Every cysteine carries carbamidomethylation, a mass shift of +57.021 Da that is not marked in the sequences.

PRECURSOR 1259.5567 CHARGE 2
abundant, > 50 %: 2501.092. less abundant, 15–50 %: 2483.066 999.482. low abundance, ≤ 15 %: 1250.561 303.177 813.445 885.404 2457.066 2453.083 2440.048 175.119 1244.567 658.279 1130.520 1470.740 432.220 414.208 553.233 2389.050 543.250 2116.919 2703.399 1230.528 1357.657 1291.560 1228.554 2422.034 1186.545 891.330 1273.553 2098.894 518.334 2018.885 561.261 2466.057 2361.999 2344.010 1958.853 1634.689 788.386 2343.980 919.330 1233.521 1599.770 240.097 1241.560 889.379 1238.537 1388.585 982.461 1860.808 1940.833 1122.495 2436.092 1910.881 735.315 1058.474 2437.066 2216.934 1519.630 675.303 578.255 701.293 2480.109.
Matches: no reliable match

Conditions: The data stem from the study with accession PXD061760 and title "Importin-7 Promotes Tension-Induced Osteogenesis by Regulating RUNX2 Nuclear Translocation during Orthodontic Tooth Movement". Sample source (organism): Rattus norvegicus. Conditions of this sample: material: bone marrow mesenchymal stem cells (lysate); pull-down: IgG control; extract: immunoprecipitate. Digestion protease: trypsin. Mass spectrometer used: Q Exactive. The software merged each recognised isotope cluster into one peak at charge 1.